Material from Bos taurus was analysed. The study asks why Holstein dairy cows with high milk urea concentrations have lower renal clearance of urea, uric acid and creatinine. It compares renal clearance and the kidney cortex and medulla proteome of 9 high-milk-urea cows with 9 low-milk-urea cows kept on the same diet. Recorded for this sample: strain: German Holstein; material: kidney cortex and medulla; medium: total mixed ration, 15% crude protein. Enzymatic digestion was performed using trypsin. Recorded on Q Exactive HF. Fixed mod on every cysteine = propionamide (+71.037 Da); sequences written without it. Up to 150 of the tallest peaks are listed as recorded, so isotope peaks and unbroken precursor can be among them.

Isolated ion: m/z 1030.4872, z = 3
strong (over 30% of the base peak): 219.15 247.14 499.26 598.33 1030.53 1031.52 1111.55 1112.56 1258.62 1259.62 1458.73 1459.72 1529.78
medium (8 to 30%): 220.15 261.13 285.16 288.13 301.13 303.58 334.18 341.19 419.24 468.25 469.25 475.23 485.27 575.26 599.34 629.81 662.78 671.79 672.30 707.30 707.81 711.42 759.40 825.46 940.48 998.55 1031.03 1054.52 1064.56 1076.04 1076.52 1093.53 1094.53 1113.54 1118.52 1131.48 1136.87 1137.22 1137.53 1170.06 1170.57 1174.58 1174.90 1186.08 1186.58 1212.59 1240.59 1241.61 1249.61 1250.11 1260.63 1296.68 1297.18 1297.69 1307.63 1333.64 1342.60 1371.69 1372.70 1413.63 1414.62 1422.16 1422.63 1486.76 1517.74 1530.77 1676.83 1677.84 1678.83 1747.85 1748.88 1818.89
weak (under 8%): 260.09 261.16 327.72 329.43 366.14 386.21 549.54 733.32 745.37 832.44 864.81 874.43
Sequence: FVSDGSGTGMGFQAAFASIFGNDNIVGTHGK, probability 99%
Mods: none
Formula: C136H201N37O44S
Theoretical neutral mass: 3088.4349 Da
Precursor mass error: +1.6 ppm
Bond coverage: 19 of 30
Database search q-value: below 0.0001
Protein match: Cubilin (CUBN, F1MKV7)
Neutral mass: 3088.440 Da
Residues whose order the peaks leave open: F1-V2, D4-T8, G9-M10, G11-Q13, G27-T28, H29-K31
Marked peaks: 341.19: y3 +HGK, 499.26: y5 +GT, 598.33: y6 +V, 711.42: y7 +I, 825.46: y8 +N, 940.48: y9 +D, 1054.52: y10 +N, 1111.55: y11 +G, 1258.62: y12 +F, 629.81: y12^2+, 1371.69: y13 +I, 1458.73: y14 +S, 1529.78: y15 +A, 1676.83: y16 +F, 1747.85: y17 +A, 874.43: y17^2+, 1818.89: y18 +A, 1076.04: y21^2+ +GFQ, 1170.06: y23^2+ +GM, 1422.16: y29^2+, 247.14: b2 +FV, 334.18: b3 +S, 1342.60: b14, 1413.63: b15 +A, 1093.53: y11-18, 1094.53: y11-17, 1240.59: y12-18, 1241.61: y12-17, 733.32: b8-18, 219.15: a2, 260.09: internal SDG, 261.16: internal IF, 220.15: a2 isotope, 599.34: y6 isotope, 1112.56: y11 isotope, 1259.62: y12 isotope, 1260.63: y12 2nd isotope, 1372.70: y13 isotope, 1459.72: y14 isotope, 1677.84: y16 isotope, 1678.83: y16 2nd isotope